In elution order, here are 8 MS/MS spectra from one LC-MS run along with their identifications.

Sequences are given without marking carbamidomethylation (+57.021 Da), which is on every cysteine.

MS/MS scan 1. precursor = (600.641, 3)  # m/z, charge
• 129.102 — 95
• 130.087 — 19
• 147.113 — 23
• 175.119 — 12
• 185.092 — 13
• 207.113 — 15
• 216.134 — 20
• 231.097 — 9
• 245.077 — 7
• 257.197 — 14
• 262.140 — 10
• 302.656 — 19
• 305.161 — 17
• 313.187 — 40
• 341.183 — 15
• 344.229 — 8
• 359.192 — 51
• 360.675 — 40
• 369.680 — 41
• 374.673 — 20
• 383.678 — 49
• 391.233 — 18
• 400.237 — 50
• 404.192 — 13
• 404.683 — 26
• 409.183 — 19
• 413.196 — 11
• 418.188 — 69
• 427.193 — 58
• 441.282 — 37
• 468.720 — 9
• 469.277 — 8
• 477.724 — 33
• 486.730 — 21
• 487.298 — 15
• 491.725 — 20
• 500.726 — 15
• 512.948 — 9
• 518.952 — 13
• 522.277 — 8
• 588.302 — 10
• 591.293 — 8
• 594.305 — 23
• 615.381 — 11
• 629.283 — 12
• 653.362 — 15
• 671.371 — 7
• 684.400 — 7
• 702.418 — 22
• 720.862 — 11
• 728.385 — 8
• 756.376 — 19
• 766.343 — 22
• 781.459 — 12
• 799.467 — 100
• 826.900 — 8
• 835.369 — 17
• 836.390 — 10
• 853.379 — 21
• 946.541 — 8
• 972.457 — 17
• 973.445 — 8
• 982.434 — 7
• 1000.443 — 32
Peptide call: EDVREHSFPSKKPDK as its M+1 isotope - 0.99
Bonds covered: 11 of 14
Neutral mass: 1798.901 Da (M+1 peak)
Labelled peaks:
129.102,y_1-H2O
130.087,y_1-NH3
147.113,y_1
185.092,PS internal
216.134,SK internal
245.077,b_2
257.197,KK internal
262.140,y_2
313.187,PSK internal
341.183,y_3-H2O
344.229,SKK internal
359.192,y_3
374.673,b_6-H2O++
383.678,b_6++
391.233,y_7-H2O++
400.237,y_7++
418.188,b_7-H2O++
427.193,b_7++
441.282,PSKK internal
469.277,y_4-H2O
491.725,b_8-H2O++
500.726,b_8++
518.952,y_13+++
522.277,VREH internal
594.305,parent-H2O+++
615.381,y_5
629.283,b_5
653.362,PSKKPD internal
684.400,y_6-H2O
702.418,y_6
720.862,b_12++
728.385,y_12++
766.343,b_6
781.459,y_7-H2O
799.467,y_7
826.900,b_14++
835.369,b_7-H2O
853.379,b_7
946.541,y_8
972.457,a_8
982.434,b_8-H2O
1000.443,b_8

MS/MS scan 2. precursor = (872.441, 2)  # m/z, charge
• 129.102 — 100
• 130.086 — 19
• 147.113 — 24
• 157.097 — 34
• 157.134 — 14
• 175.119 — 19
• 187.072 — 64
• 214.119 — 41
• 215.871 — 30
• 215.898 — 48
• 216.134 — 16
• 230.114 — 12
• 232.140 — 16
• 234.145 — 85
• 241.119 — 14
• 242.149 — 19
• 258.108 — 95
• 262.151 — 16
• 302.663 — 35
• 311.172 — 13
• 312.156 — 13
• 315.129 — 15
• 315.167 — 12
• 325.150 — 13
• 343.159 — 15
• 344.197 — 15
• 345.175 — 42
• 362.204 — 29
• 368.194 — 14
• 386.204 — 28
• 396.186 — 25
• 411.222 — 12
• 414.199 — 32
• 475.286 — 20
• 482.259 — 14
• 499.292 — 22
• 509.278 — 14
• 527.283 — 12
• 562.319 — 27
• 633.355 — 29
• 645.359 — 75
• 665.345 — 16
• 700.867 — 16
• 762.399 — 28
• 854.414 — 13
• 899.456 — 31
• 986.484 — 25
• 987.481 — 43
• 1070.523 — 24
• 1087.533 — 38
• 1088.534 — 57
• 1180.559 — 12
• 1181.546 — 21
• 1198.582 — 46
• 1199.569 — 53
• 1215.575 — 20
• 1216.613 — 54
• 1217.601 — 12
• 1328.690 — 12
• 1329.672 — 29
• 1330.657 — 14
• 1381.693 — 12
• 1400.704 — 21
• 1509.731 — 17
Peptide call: GVGEAIQTSHEASLQSK as its M+2 isotope - 0.90 or GVGEAIQ[+0.9840]TSHEASLQSK as its M+1 isotope - 0.10
Deamidation and a 13C precursor both add about 1 Da.
Bonds covered: 15 of 16
Neutral mass: 1742.867 Da (M+2 peak)
Labelled peaks (top candidate):
129.102,a_2
130.086,y_1-NH3
147.113,y_1
157.097,b_2
187.072,GE internal
214.119,b_3
216.134,y_2-H2O
230.114,QT internal
234.145,y_2
242.149,IQ internal
258.108,GEA internal
315.167,a_4
325.150,b_4-H2O
343.159,b_4
344.197,y_3-H2O
345.175,y_3-NH3
362.204,y_3
386.204,a_5
396.186,b_5-H2O
414.199,b_5
475.286,y_4
509.278,b_6-H2O
527.283,b_6
562.319,y_5
633.355,y_6
762.399,y_7
899.456,y_8
986.484,y_9
987.481,y_9 13C
1070.523,y_10-NH3
1087.533,y_10
1088.534,y_10 13C
1180.559,b_12
1198.582,y_11-NH3
1328.690,y_12
1381.693,y_13-H2O

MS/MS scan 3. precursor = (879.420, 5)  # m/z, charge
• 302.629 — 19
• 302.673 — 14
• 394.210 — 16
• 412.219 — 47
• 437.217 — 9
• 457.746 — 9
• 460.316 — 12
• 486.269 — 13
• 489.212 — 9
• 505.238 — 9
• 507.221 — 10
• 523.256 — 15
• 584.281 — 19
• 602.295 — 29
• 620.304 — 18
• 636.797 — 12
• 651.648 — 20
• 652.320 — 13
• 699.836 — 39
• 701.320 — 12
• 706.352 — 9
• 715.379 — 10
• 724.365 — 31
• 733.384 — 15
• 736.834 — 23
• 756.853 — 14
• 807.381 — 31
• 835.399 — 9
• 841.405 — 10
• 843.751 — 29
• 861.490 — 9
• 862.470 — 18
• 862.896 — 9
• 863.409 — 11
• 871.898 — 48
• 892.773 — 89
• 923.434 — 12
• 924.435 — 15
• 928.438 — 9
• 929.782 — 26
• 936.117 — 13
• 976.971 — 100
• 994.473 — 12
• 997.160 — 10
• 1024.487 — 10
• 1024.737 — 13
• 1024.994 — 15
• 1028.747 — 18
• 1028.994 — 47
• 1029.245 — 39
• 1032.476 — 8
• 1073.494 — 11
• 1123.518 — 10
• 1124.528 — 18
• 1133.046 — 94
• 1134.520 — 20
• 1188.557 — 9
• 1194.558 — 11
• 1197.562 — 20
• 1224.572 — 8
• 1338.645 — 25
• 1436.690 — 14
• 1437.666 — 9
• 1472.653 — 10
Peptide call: FMGSQGIHSQQAEAIEPGKEPSQPIETNPEEEQGSRPVDR as its M+3 isotope - 0.90
Bonds covered: 16 of 39
Neutral mass: 4392.064 Da (M+3 peak)
Labelled peaks:
412.219,EPGK internal
457.746,y_8++
486.269,y_4
636.797,b_12++
651.648,y_17+++
699.836,y_12++
701.320,b_13++
736.834,b_14++
756.853,y_13++
807.381,y_14++
841.405,y_22+++
862.896,y_15-H2O++
871.898,y_15++
892.773,y_24+++
928.438,y_16++
976.971,y_17++
997.160,y_27+++
1032.476,y_18-NH3++
1073.494,b_10
1124.528,y_20-NH3++
1133.046,y_20++
1188.557,y_21-H2O++
1197.562,y_21++
1338.645,y_24++
1472.653,b_14

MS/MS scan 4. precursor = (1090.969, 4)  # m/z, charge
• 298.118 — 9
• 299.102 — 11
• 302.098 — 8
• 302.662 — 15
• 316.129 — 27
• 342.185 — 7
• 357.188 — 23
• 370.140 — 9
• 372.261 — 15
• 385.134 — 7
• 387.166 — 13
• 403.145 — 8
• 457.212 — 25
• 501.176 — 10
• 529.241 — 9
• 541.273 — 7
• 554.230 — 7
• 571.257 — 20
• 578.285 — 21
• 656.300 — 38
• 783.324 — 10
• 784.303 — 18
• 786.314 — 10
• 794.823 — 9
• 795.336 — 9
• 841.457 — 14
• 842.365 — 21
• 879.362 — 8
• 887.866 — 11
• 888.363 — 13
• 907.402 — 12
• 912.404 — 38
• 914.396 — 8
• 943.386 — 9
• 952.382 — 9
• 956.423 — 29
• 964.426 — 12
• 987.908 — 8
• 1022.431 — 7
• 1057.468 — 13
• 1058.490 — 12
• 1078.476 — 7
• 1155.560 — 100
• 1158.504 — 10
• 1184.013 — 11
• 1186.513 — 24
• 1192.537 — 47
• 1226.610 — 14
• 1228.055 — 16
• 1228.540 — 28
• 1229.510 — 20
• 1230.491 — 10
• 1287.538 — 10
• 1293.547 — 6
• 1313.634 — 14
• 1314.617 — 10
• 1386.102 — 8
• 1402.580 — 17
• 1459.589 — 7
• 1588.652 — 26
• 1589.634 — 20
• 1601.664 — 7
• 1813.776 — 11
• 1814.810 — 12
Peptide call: AERPSDWNTETDGEWEAPMIDNPDCQSAPGCGPWEKPK as its M+3 isotope - 0.95
Bonds covered: 24 of 37
Neutral mass: 4359.847 Da (M+3 peak)
Labelled peaks:
298.118,EW-H2O internal
302.098,DGE internal
316.129,EW internal
342.185,PMI internal
357.188,b_3
372.261,y_3
387.166,WEA internal
403.145,ETDG internal
457.212,PMID internal
501.176,PDCQ internal
529.241,b_9++
541.273,b_5
571.257,PMIDN internal
578.285,y_10++
656.300,b_6
786.314,b_14-NH3++
794.823,b_14++
841.457,y_7
842.365,b_7
879.362,b_15-NH3++
887.866,b_15++
888.363,b_15++ 13C
907.402,y_16++
943.386,b_16-H2O++
952.382,b_16++
956.423,b_8
964.426,y_17++
987.908,b_17++
1057.468,b_9
1058.490,y_9
1078.476,y_19++
1155.560,y_10
1158.504,b_20++
1184.013,y_21-NH3++
1186.513,b_10
1192.537,y_21++
1226.610,y_11
1228.055,y_22++
1287.538,b_11
1313.634,y_12
1402.580,b_12
1459.589,b_13
1588.652,b_14
1813.776,y_16

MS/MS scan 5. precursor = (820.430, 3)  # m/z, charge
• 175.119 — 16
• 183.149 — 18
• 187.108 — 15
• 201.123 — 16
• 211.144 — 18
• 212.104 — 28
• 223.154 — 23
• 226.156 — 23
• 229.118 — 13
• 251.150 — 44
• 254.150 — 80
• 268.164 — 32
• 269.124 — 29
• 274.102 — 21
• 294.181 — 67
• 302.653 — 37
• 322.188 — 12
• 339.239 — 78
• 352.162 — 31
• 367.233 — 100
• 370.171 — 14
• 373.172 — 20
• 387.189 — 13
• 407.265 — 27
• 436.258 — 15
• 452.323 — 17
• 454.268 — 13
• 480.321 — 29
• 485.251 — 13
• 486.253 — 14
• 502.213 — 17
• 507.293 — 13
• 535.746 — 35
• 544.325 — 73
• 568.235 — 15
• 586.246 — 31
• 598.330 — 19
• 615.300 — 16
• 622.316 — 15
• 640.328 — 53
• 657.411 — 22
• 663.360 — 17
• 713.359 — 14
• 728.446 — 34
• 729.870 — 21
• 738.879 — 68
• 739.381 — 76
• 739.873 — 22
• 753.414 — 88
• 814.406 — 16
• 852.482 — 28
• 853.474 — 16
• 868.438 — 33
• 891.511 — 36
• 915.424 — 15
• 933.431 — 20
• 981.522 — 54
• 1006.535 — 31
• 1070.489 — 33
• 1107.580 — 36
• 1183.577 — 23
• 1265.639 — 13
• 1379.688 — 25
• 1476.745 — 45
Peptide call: LPGVISADVEPGGGTTDYAIHIFK as its M+2 isotope - 0.99
Bonds covered: 17 of 23
Neutral mass: 2458.268 Da (M+2 peak)
Labelled peaks:
183.149,a_2
201.123,IS internal
211.144,b_2
212.104,PGG internal
223.154,IH-CO internal
229.118,VE internal
251.150,IH internal
254.150,PGV internal
268.164,b_3
269.124,PGGG internal
274.102,SAD internal
294.181,y_2
322.188,AIH internal
339.239,a_4
367.233,b_4
370.171,PGGGT internal
373.172,SADV internal
387.189,ISAD internal
407.265,y_3
452.323,a_5
454.268,PGVIS internal
480.321,b_5
485.251,YAIH internal
544.325,y_4
657.411,y_5
728.446,y_6
729.870,y_14-H2O++
738.879,y_14++
739.381,y_14++ 13C
753.414,b_8
852.482,b_9
891.511,y_7
981.522,b_10
1006.535,y_8
1107.580,y_9
1265.639,y_11
1379.688,y_13
1476.745,y_14

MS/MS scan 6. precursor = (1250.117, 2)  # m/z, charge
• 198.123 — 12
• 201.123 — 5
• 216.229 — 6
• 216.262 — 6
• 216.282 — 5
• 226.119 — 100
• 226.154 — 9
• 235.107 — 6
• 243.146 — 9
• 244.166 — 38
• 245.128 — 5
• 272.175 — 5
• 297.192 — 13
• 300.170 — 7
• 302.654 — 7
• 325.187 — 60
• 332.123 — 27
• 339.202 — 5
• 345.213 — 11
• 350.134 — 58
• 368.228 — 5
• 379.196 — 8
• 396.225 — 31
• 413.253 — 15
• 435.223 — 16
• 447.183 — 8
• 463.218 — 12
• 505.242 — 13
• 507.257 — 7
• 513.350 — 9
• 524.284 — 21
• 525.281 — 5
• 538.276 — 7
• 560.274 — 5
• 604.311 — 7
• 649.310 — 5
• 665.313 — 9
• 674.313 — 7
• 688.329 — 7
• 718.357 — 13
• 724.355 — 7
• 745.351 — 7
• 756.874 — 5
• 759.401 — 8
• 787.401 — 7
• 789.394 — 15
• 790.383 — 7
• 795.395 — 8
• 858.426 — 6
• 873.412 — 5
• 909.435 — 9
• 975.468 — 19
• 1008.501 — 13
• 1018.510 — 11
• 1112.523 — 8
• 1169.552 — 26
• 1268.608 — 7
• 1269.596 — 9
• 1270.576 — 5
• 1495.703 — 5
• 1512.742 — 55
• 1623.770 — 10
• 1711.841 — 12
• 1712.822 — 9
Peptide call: FSDLPQVAQPFVGHWANVCTPK as its M+1 isotope - 0.99
Bonds covered: 18 of 21
Neutral mass: 2498.219 Da (M+1 peak)
Labelled peaks:
198.123,PQ-CO internal
226.119,PQ internal
226.154,y_2-H2O
235.107,b_2
244.166,y_2
245.128,PF internal
325.187,PQV internal
332.123,b_3-H2O
339.202,LPQ internal
345.213,y_3
350.134,b_3
396.225,PQVA internal
435.223,a_4
463.218,b_4
505.242,y_4
524.284,PQVAQ internal
538.276,PFVGH internal
560.274,b_5
604.311,y_5
688.329,b_6
718.357,y_6
724.355,PFVGHW internal
756.874,y_13++
759.401,a_7
787.401,b_7
789.394,y_7
858.426,b_8
975.468,y_8
1018.510,y_18++
1112.523,y_9
1169.552,y_10
1268.608,y_11
1495.703,y_13-NH3
1512.742,y_13
1623.770,y_14-NH3
1711.841,y_15

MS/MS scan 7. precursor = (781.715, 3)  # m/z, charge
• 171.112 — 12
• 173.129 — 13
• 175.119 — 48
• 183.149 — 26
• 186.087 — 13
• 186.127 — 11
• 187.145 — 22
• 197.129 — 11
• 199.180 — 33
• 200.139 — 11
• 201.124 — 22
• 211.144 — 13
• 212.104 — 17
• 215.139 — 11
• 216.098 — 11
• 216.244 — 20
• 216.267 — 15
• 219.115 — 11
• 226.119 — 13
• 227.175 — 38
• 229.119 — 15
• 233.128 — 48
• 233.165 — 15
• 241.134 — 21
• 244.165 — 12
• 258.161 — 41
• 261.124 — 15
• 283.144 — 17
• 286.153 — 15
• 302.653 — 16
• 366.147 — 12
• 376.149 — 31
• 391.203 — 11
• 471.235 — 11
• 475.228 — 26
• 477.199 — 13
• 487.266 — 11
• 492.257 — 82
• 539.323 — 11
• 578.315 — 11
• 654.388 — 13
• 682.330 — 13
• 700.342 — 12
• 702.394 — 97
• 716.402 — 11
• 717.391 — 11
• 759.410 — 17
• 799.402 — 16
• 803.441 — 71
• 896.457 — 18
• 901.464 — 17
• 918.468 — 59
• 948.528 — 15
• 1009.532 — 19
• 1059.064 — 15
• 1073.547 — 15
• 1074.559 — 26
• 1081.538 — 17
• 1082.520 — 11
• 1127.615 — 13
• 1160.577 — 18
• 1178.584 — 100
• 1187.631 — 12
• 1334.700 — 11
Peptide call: WVNAQTVFAM[+15.9949]PYDTPIPGYR as its M+1 isotope - 0.99
Bonds covered: 11 of 19
Neutral mass: 2342.123 Da (M+1 peak)
Labelled peaks:
173.129,TV-CO internal
175.119,y_1
183.149,PI-CO internal
186.087,NA internal
201.124,TV internal
211.144,PI internal
219.115,FA internal
233.128,PY-CO internal
258.161,a_2
261.124,PY internal
286.153,b_2
366.147,FAM[+15.9949] internal
376.149,PYD internal
471.235,b_4
475.228,y_4-NH3
477.199,PYDT internal
492.257,y_4
682.330,b_6-H2O
700.342,b_6
702.394,y_6
799.402,b_7
803.441,y_7
918.468,y_8
1081.538,y_9
1160.577,y_10-H2O
1178.584,y_10

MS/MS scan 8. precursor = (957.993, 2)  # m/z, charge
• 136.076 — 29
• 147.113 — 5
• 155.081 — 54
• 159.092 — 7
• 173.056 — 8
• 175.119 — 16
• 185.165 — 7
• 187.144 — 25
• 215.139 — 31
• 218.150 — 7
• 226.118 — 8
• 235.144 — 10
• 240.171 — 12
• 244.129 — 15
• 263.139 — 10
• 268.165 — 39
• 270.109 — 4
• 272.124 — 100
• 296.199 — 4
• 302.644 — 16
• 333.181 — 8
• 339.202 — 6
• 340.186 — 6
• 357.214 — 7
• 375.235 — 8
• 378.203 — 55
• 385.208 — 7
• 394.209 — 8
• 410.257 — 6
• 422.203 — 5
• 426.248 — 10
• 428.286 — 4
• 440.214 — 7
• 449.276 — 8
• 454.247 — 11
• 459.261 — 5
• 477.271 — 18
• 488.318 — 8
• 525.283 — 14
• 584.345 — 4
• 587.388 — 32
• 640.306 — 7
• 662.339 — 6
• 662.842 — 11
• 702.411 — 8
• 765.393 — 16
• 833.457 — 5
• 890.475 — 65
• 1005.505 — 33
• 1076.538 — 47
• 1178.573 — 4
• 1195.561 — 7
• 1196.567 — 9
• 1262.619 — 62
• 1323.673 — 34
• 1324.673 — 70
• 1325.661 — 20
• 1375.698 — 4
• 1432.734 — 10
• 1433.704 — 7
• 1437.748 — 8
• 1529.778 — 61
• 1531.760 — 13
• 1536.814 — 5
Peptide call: GDVIPGIWADGMDVLTVR as its M+1 isotope - 0.99
Bonds covered: 15 of 17
Neutral mass: 1913.971 Da (M+1 peak)
Labelled peaks:
155.081,PG internal
159.092,Imm-W
173.056,b_2
175.119,y_1
187.144,LT-CO internal
215.139,LT internal
244.129,a_3
268.165,IPG internal
272.124,b_3
357.214,a_4
375.235,y_3
385.208,b_4
454.247,PGIW internal
488.318,y_4
525.283,PGIWA internal
587.388,y_5
640.306,PGIWAD internal
702.411,y_6
765.393,y_14++
833.457,y_7
890.475,y_8
1005.505,y_9
1076.538,y_10
1262.619,y_11
1375.698,y_12
1432.734,y_13
1529.778,y_14

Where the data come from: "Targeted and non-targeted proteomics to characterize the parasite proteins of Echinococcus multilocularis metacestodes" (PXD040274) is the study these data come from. The analysed material came from Echinococcus multilocularis. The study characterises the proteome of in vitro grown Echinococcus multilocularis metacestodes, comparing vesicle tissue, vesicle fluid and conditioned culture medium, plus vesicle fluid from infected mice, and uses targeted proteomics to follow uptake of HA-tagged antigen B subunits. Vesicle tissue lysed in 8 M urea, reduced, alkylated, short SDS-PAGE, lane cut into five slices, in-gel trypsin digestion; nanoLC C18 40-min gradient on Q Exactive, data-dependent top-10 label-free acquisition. Sample details: material: metacestode vesicle tissue; method: nanoLC C18, Q Exactive, data-dependent label-free. The digesting enzyme was trypsin. Ion dissociation was performed by HCD.